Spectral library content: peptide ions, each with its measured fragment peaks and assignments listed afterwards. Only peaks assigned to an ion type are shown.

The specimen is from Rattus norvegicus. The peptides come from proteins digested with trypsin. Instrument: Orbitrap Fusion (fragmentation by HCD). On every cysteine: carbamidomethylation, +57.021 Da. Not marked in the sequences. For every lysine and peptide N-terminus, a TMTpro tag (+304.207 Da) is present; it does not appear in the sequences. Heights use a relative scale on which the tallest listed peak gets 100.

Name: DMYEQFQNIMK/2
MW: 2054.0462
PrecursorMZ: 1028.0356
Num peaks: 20
120.08 21 F immonium
136.08 20 Y immonium
305.21 57 intact tag
392.25 12 a1
420.24 94 b1
451.32 100 y1
523.29 13 a2
551.28 51 b2
582.36 43 y2
686.35 24 a3
695.44 26 y3
714.35 43 b3
809.49 22 y4
815.39 12 a4
843.39 62 b4
971.45 49 b5
1084.61 12 y6
1118.51 16 b6
1246.57 15 b7
1360.62 19 b8
Estimated confidence: almost certain, 99%

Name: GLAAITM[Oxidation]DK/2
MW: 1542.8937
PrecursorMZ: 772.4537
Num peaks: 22
305.21 34 intact tag
362.24 55 b1
447.32 28 a2
451.32 90 y1
475.32 57 b2
518.36 8 a3
546.36 71 b3
566.35 16 y2
589.40 9 a4
617.39 100 b4
649.38 24 y3-CH4SO
702.48 11 a5
730.48 53 b5
740.46 10 p-CH4SO²⁺
750.43 39 y4-CH4SO
813.51 6 b6-H2O
814.43 7 y4
831.53 14 b6
863.52 14 y5-CH4SO
934.55 9 y6-CH4SO
1005.59 9 y7-CH4SO
1029.59 17 b8-CH4SO
Estimated confidence: almost certain, 99%

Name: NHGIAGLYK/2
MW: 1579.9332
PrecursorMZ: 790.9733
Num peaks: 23
195.09 11 int(HG)
305.21 38 intact tag
391.26 22 a1
419.26 100 b1
451.32 84 y1
528.32 43 a2
556.32 56 b2
596.31 11 b3-NH3
613.34 98 b3
614.38 58 y2
698.43 47 a4
709.40 9 b4-NH3
726.42 69 b4
727.47 13 y3
784.49 45 y4
797.46 40 b5
854.48 38 b6
855.53 42 y5
939.57 17 a7
967.56 31 b7
1025.63 32 y7
1130.63 15 b8
1162.69 12 y8
Estimated confidence: almost certain, 99%

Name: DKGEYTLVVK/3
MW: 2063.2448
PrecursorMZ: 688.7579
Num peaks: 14
136.08 39 Y immonium
305.21 70 intact tag
420.24 27 b1
451.32 100 y1
519.81 21 b4²⁺
550.39 58 y2
601.34 13 b5²⁺
642.86 23 b6-H2O²⁺
649.46 33 y3
651.86 30 b6²⁺
699.40 10 b7-H2O²⁺
708.41 29 b7²⁺
757.94 15 b8²⁺
762.54 10 y4
Estimated confidence: almost certain, 99%

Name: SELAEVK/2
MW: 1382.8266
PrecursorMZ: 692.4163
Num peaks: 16
305.21 35 intact tag
364.25 6 a1
392.25 27 b1
451.32 100 y1
493.29 9 a2
521.29 47 b2
550.39 37 y2
606.38 11 a3
634.37 37 b3
679.43 21 y3
705.41 37 b4
750.47 18 y4
806.46 9 a5
834.45 61 b5
863.55 9 y5
933.52 20 b6
Estimated confidence: highly likely, 90%

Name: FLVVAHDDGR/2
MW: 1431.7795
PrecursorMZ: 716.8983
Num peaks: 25
158.09 9 y1-NH3
175.12 10 y1
209.10 6 int(AH)
215.11 7 y2-NH3
232.14 100 y2
253.09 8 int(HD)
305.21 9 intact tag
324.13 4 int(AHD)
347.17 41 y3
368.12 4 int(HDD)
424.29 14 a1
439.16 3 int(AHDD)
452.28 31 b1
462.19 6 y4
537.37 4 a2
565.37 28 b2
599.25 5 y5
636.44 5 a3
664.44 28 b3
670.29 8 y6
763.50 16 b4
769.36 8 y7
834.54 9 b5
868.43 6 y8
981.51 7 y9
Estimated confidence: almost certain, 99%